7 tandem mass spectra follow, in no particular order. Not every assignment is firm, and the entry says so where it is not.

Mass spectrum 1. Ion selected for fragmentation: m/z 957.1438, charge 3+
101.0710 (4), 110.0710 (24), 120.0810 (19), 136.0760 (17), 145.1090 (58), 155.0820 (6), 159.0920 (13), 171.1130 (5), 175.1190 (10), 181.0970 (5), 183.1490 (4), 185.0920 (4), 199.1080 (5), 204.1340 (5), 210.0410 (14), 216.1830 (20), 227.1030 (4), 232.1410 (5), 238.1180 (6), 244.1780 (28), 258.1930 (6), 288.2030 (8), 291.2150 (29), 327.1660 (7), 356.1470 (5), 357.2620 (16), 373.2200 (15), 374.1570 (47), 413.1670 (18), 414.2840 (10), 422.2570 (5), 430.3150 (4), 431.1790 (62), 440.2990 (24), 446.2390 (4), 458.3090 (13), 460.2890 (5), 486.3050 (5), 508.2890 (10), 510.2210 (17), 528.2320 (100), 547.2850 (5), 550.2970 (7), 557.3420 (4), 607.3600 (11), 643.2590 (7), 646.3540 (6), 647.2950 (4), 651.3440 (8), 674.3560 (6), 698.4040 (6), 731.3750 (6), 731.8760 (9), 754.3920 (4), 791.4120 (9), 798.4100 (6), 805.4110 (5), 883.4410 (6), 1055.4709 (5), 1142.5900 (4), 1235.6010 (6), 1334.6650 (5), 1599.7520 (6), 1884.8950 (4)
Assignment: (itraq4)-YSLVM(ox)EADSGTFLPTGLQFTGSDK(itraq4) via the M+1 peak - 85%
Calculated mass: 2867.4143 Da
Fragment annotation:
101.0710 4 imm. Q
110.0710 24 unknown
120.0810 19 imm. F
136.0760 17 imm. Y
145.1090 58 cleaved tag
155.0820 6 unknown
159.0920 13 unknown
171.1130 5 unknown
175.1190 10 unknown
181.0970 5 unknown
183.1490 4 unknown
185.0920 4 unknown
199.1080 5 unknown
204.1340 5 unknown
210.0410 14 unknown
216.1830 20 unknown
227.1030 4 unknown
232.1410 5 unknown
238.1180 6 unknown
244.1780 28 unknown
258.1930 6 unknown
288.2030 8 unknown
291.2150 29 y1+
327.1660 7 unknown
356.1470 5 unknown
357.2620 16 unknown
373.2200 15 unknown
374.1570 47 unknown
413.1670 18 unknown
414.2840 10 unknown
422.2570 5 unknown
430.3150 4 unknown
431.1790 62 unknown
440.2990 24 unknown
446.2390 4 unknown
458.3090 13 unknown
460.2890 5 unknown
486.3050 5 unknown
508.2890 10 b3+
510.2210 17 unknown
528.2320 100 unknown
547.2850 5 unknown
550.2970 7 y4+
557.3420 4 unknown
607.3600 11 b4+
643.2590 7 unknown
646.3540 6 unknown
647.2950 4 unknown
651.3440 8 y5+
674.3560 6 unknown
698.4040 6 unknown
731.3750 6 unknown
731.8760 9 unknown
754.3920 4 b5+
791.4120 9 unknown
798.4100 6 y6+
805.4110 5 unknown
883.4410 6 b6+
1055.4709 5 unknown
1142.5900 4 unknown
1235.6010 6 unknown
1334.6650 5 unknown
1599.7520 6 unknown
1884.8950 4 unknown

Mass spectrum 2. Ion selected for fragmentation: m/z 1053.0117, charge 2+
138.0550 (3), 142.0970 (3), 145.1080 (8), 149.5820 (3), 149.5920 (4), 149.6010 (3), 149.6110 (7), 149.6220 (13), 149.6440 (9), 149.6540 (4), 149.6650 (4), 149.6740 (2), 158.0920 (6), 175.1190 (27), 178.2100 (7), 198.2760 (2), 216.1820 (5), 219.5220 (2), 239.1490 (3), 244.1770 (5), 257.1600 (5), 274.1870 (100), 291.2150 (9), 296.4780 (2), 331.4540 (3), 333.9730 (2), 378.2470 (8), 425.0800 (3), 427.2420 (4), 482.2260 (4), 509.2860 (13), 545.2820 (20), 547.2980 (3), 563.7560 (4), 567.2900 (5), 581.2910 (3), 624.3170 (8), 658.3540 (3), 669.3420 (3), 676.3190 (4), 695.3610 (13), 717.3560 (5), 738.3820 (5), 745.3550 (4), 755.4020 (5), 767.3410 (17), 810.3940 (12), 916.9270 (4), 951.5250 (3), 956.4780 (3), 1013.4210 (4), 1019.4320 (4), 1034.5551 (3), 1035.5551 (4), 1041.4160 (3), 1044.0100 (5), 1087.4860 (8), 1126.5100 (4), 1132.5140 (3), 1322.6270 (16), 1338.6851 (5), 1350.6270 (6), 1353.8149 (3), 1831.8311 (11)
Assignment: (itraq4)-QATQGDC(cam)NIPVPPATDVR with a sodium ion in place of a proton (+21.982 Da); the site is not settled - 40%
Fragment annotation:
138.0550 3 unknown
142.0970 3 unknown
145.1080 8 cleaved tag
149.5820 3 unknown
149.5920 4 unknown
149.6010 3 unknown
149.6110 7 unknown
149.6220 13 unknown
149.6440 9 unknown
149.6540 4 unknown
149.6650 4 unknown
149.6740 2 unknown
158.0920 6 y1-NH3+
175.1190 27 y1+
178.2100 7 unknown
198.2760 2 unknown
216.1820 5 unknown
219.5220 2 unknown
239.1490 3 unknown
244.1770 5 unknown
257.1600 5 y2-NH3+
274.1870 100 y2+
291.2150 9 unknown
296.4780 2 unknown
331.4540 3 unknown
333.9730 2 unknown
378.2470 8 unknown
425.0800 3 unknown
427.2420 4 b3-H2O+
482.2260 4 int PPATD
509.2860 13 unknown
545.2820 20 unknown
547.2980 3 unknown
563.7560 4 unknown
567.2900 5 unknown
581.2910 3 int PPATDV
624.3170 8 unknown
658.3540 3 y6+
669.3420 3 unknown
676.3190 4 unknown
695.3610 13 unknown
717.3560 5 unknown
738.3820 5 y7-NH3+
745.3550 4 unknown
755.4020 5 y7+
767.3410 17 b6+
810.3940 12 unknown
916.9270 4 y17++
951.5250 3 y9+
956.4780 3 unknown
1013.4210 4 a8+
1019.4320 4 unknown
1034.5551 3 unknown
1035.5551 4 unknown
1041.4160 3 b8+
1044.0100 5 precursor-H2O++
1087.4860 8 unknown
1126.5100 4 unknown
1132.5140 3 unknown
1322.6270 16 a11+
1338.6851 5 y12+
1350.6270 6 b11+
1353.8149 3 unknown
1831.8311 11 b16+

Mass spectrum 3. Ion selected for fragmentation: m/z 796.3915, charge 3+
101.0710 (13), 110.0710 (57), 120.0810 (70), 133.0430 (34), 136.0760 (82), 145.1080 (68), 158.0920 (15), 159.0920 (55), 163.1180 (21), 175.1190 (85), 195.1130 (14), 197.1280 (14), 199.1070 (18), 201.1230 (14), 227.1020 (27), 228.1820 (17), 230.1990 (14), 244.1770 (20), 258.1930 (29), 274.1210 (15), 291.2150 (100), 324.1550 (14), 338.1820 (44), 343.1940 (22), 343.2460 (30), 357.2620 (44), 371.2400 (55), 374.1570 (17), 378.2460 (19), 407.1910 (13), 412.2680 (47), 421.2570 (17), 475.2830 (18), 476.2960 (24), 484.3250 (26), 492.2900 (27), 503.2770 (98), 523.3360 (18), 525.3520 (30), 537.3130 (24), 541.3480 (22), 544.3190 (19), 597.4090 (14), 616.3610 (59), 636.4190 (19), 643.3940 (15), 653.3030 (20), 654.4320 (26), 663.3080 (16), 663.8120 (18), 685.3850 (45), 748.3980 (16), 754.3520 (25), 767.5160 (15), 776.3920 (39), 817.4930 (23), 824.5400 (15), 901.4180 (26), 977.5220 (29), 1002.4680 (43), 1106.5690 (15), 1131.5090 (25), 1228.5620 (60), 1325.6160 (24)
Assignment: (itraq4)-VVC(cam)IC(cam)LGNPPETFTWEYR via the M+2 peak - 98%
Calculated mass: 2384.1415 Da
Fragment annotation:
101.0710 13 unknown
110.0710 57 unknown
120.0810 70 imm. F
133.0430 34 imm. C(cam)
136.0760 82 imm. Y
145.1080 68 cleaved tag
158.0920 15 y1-NH3+
159.0920 55 imm. W
163.1180 21 unknown
175.1190 85 y1+
195.1130 14 int PP
197.1280 14 unknown
199.1070 18 int PE-CO
201.1230 14 unknown
227.1020 27 int PE
228.1820 17 unknown
230.1990 14 unknown
244.1770 20 b1+
258.1930 29 unknown
274.1210 15 int C(cam)I
291.2150 100 unknown
324.1550 14 int PPE
338.1820 44 y2+
343.1940 22 unknown
343.2460 30 b2+
357.2620 44 unknown
371.2400 55 unknown
374.1570 17 unknown
378.2460 19 unknown
407.1910 13 unknown
412.2680 47 unknown
421.2570 17 unknown
475.2830 18 a3+
476.2960 24 unknown
484.3250 26 unknown
492.2900 27 unknown
503.2770 98 b3+
523.3360 18 unknown
525.3520 30 unknown
537.3130 24 unknown
541.3480 22 unknown
544.3190 19 unknown
597.4090 14 unknown
616.3610 59 b4+
636.4190 19 unknown
643.3940 15 unknown
653.3030 20 y4+
654.4320 26 unknown
663.3080 16 y10++
663.8120 18 y10++ iso1
685.3850 45 unknown
748.3980 16 a5+
754.3520 25 y5+
767.5160 15 unknown
776.3920 39 b5+
817.4930 23 unknown
824.5400 15 unknown
901.4180 26 y6+
977.5220 29 unknown
1002.4680 43 y7+
1106.5690 15 unknown
1131.5090 25 y8+
1228.5620 60 y9+
1325.6160 24 y10+

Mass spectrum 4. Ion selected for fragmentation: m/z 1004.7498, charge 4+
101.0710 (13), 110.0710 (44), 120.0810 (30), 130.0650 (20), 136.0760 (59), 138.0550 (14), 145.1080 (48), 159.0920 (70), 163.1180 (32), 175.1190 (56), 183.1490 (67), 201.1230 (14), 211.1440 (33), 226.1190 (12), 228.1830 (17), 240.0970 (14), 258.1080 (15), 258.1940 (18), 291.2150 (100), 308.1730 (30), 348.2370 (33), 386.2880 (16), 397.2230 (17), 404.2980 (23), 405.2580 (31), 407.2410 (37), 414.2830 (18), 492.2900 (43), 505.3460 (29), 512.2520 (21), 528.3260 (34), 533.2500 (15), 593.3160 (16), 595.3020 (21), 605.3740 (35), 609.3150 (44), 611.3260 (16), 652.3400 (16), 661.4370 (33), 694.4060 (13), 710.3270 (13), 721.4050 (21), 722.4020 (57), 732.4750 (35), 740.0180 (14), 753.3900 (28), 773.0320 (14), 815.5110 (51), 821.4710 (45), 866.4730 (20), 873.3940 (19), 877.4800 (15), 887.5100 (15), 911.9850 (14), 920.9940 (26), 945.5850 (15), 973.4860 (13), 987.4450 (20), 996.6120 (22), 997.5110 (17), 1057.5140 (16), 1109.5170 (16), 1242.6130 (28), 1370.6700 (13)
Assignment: (itraq4)-EHSLIK(itraq4)PYQGVGS(-h2o)SSM(ox)PLWDFQGSTMLTSQYVR - 15% or (itraq4)-EHSLIK(itraq4)PYQGVGSS(-h2o)SM(ox)PLWDFQGSTMLTSQYVR - 15%
The peaks do not settle the modification site.
Fragment annotation (top candidate):
101.0710 13 imm. Q
110.0710 44 imm. H
120.0810 30 imm. F
130.0650 20 unknown
136.0760 59 imm. Y
138.0550 14 unknown
145.1080 48 cleaved tag
159.0920 70 imm. W
163.1180 32 unknown
175.1190 56 y1+
183.1490 67 unknown
201.1230 14 unknown
211.1440 33 unknown
226.1190 12 int VGS(-h2o)
228.1830 17 unknown
240.0970 14 unknown
258.1080 15 unknown
258.1940 18 unknown
291.2150 100 unknown
308.1730 30 unknown
348.2370 33 unknown
386.2880 16 unknown
397.2230 17 int PLW
404.2980 23 unknown
405.2580 31 unknown
407.2410 37 unknown
414.2830 18 unknown
492.2900 43 unknown
505.3460 29 unknown
512.2520 21 int PLWD
528.3260 34 unknown
533.2500 15 unknown
593.3160 16 b4-H2O+
595.3020 21 unknown
605.3740 35 unknown
609.3150 44 unknown
611.3260 16 b4+
652.3400 16 y5+
661.4370 33 unknown
694.4060 13 unknown
710.3270 13 unknown
721.4050 21 b10++
722.4020 57 unknown
732.4750 35 unknown
740.0180 14 unknown
753.3900 28 y6+
773.0320 14 unknown
815.5110 51 unknown
821.4710 45 unknown
866.4730 20 y7+
873.3940 19 unknown
877.4800 15 b14++
887.5100 15 unknown
911.9850 14 b15-H2O++
920.9940 26 b15++
945.5850 15 unknown
973.4860 13 b24+++
987.4450 20 unknown
996.6120 22 b6+
997.5110 17 y8+
1057.5140 16 unknown
1109.5170 16 unknown
1242.6130 28 y11+
1370.6700 13 y12+

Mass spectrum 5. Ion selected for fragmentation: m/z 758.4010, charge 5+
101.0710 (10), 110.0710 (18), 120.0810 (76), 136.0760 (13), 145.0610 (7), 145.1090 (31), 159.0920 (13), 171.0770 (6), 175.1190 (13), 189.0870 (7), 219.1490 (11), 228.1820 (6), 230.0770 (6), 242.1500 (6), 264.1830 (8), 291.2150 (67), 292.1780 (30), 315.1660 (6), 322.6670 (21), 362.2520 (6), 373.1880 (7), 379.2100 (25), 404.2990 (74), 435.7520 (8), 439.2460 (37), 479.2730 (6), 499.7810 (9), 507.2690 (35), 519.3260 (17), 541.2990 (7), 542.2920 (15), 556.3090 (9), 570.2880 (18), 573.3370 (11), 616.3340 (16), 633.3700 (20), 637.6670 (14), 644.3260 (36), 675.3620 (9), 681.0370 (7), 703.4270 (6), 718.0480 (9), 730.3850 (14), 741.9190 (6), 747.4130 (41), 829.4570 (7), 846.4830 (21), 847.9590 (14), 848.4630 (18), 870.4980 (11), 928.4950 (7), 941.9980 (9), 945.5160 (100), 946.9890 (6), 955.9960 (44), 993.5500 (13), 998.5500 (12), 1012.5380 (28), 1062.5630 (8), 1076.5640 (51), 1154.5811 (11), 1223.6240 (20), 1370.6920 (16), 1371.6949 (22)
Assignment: (itraq4)-SFQHLLQTLNRPDSELQLSTGN(deam)GLFVNNDLK(itraq4) - 85%
Calculated mass: 3786.9784 Da
Fragment annotation:
101.0710 10 imm. Q
110.0710 18 imm. H
120.0810 76 imm. F
136.0760 13 unknown
145.0610 7 unknown
145.1090 31 cleaved tag
159.0920 13 unknown
171.0770 6 int ST-H2O
175.1190 13 unknown
189.0870 7 int ST
219.1490 11 unknown
228.1820 6 unknown
230.0770 6 int ND
242.1500 6 int LQ
264.1830 8 unknown
291.2150 67 y1+
292.1780 30 unknown
315.1660 6 unknown
322.6670 21 b4++
362.2520 6 unknown
373.1880 7 unknown
379.2100 25 b2+
404.2990 74 y2+
435.7520 8 b6++
439.2460 37 unknown
479.2730 6 a3+
499.7810 9 b7++
507.2690 35 b3+
519.3260 17 y3+
541.2990 7 b8-H2O++
542.2920 15 unknown
556.3090 9 unknown
570.2880 18 unknown
573.3370 11 unknown
616.3340 16 a4+
633.3700 20 y4+
637.6670 14 b15+++
644.3260 36 b4+
675.3620 9 b16+++
681.0370 7 unknown
703.4270 6 unknown
718.0480 9 b17+++
730.3850 14 y5-NH3+
741.9190 6 b11++
747.4130 41 y5+
829.4570 7 y6-NH3+
846.4830 21 y6+
847.9590 14 b13++
848.4630 18 b13++ iso1
870.4980 11 b6+
928.4950 7 unknown
941.9980 9 unknown
945.5160 100 unknown
946.9890 6 b15-H2O++
955.9960 44 b15++
993.5500 13 y7+
998.5500 12 b7+
1012.5380 28 b16++
1062.5630 8 unknown
1076.5640 51 b17++
1154.5811 11 unknown
1223.6240 20 unknown
1370.6920 16 unknown
1371.6949 22 unknown

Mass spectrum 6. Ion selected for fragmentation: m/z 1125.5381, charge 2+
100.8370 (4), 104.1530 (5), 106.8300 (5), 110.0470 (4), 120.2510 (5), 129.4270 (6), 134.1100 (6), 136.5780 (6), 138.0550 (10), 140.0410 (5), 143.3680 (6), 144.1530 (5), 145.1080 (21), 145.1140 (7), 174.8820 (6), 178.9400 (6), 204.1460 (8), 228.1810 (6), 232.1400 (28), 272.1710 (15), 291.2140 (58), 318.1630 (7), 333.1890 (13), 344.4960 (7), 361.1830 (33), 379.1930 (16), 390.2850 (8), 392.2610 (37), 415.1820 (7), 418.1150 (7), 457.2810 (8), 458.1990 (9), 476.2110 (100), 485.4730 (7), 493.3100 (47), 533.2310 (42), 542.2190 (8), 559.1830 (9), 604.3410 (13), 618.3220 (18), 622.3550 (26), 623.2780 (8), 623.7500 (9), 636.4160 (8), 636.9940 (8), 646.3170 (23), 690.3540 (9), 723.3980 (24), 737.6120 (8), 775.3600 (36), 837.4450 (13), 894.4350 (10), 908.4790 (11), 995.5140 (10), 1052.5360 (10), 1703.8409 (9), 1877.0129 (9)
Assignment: (itraq4)-SEN(deam)GLEFTSSGSANTETTK(itraq4) via the M+1 peak - 90%
Calculated mass: 2248.0587 Da
Fragment annotation:
100.8370 4 unknown
104.1530 5 unknown
106.8300 5 unknown
110.0470 4 unknown
120.2510 5 unknown
129.4270 6 unknown
134.1100 6 unknown
136.5780 6 unknown
138.0550 10 unknown
140.0410 5 unknown
143.3680 6 unknown
144.1530 5 unknown
145.1080 21 cleaved tag
145.1140 7 unknown
174.8820 6 unknown
178.9400 6 unknown
204.1460 8 a1+
228.1810 6 unknown
232.1400 28 b1+
272.1710 15 unknown
291.2140 58 y1+
318.1630 7 unknown
333.1890 13 a2+
344.4960 7 unknown
361.1830 33 b2+
379.1930 16 unknown
390.2850 8 unknown
392.2610 37 y2+
415.1820 7 int EN(deam)GL
418.1150 7 unknown
457.2810 8 unknown
458.1990 9 b3-H2O+
476.2110 100 b3+
485.4730 7 unknown
493.3100 47 y3+
533.2310 42 b4+
542.2190 8 unknown
559.1830 9 unknown
604.3410 13 y4-H2O+
618.3220 18 a5+
622.3550 26 y4+
623.2780 8 unknown
623.7500 9 unknown
636.4160 8 unknown
636.9940 8 unknown
646.3170 23 b5+
690.3540 9 unknown
723.3980 24 y5+
737.6120 8 unknown
775.3600 36 b6+
837.4450 13 y6+
894.4350 10 unknown
908.4790 11 y7+
995.5140 10 y8+
1052.5360 10 y9+
1703.8409 9 unknown
1877.0129 9 unknown

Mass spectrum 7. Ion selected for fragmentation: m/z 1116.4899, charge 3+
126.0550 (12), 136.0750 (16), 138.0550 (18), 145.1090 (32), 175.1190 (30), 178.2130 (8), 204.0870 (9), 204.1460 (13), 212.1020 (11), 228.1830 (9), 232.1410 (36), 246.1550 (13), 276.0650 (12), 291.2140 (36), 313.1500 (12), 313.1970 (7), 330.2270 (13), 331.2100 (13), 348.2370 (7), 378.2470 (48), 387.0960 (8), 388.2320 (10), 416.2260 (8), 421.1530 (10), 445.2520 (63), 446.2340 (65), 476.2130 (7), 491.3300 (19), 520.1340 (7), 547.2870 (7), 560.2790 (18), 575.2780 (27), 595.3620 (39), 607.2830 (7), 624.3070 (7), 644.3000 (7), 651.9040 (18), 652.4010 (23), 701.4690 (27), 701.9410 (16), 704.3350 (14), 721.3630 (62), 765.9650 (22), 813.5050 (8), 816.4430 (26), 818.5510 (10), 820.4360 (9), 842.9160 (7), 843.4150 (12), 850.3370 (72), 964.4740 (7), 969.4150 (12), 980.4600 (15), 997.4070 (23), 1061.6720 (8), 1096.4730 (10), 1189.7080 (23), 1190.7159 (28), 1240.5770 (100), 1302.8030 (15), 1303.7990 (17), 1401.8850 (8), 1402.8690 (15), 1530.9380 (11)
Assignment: (itraq4)-SVDEC(cam)DFVEYC(cam)N(deam)GK(itraq4)DPYC(cam)VPNTYAR - 85% or (itraq4)-SVDEC(cam)DFVEYC(cam)NGK(itraq4)DPYC(cam)VPNTYAR via the M+1 peak - 5%
The extra dalton could be deamidation or an isotope peak.
Calculated mass: 3346.4461 Da
Fragment annotation (top candidate):
126.0550 12 unknown
136.0750 16 imm. Y
138.0550 18 unknown
145.1090 32 cleaved tag
175.1190 30 y1+
178.2130 8 unknown
204.0870 9 unknown
204.1460 13 a1+
212.1020 11 int PN
228.1830 9 unknown
232.1410 36 b1+
246.1550 13 y2+
276.0650 12 int C(cam)D
291.2140 36 unknown
313.1500 12 int PNT
313.1970 7 b2-H2O+
330.2270 13 int GK(itraq4)
331.2100 13 b2+
348.2370 7 unknown
378.2470 48 unknown
387.0960 8 unknown
388.2320 10 int K(itraq4)D
416.2260 8 unknown
421.1530 10 int PYC(cam)
445.2520 63 int N(deam)GK(itraq4)
446.2340 65 b3+
476.2130 7 int PNTY
491.3300 19 unknown
520.1340 7 int DEC(cam)D
547.2870 7 a4+
560.2790 18 int N(deam)GK(itraq4)D
575.2780 27 b4+
595.3620 39 unknown
607.2830 7 y5-NH3+
624.3070 7 y5+
644.3000 7 unknown
651.9040 18 unknown
652.4010 23 unknown
701.4690 27 unknown
701.9410 16 unknown
704.3350 14 y6-NH3+
721.3630 62 y6+
765.9650 22 unknown
813.5050 8 unknown
816.4430 26 unknown
818.5510 10 unknown
820.4360 9 y7+
842.9160 7 y13++
843.4150 12 y13++ iso1
850.3370 72 b6+
964.4740 7 unknown
969.4150 12 a7+
980.4600 15 y8+
997.4070 23 b7+
1061.6720 8 unknown
1096.4730 10 b8+
1189.7080 23 unknown
1190.7159 28 unknown
1240.5770 100 y10+
1302.8030 15 unknown
1303.7990 17 unknown
1401.8850 8 unknown
1402.8690 15 unknown
1530.9380 11 unknown

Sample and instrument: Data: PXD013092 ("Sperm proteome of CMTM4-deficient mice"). Species sampled: Mus musculus. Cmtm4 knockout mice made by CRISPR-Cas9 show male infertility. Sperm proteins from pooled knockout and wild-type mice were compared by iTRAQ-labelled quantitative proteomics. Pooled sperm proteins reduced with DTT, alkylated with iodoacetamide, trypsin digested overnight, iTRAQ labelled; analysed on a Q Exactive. The sample: material: sperm; itraq mix: Cmtm4 knockout and wild type. Enzyme used for proteolysis: trypsin. These spectra were measured on Q Exactive.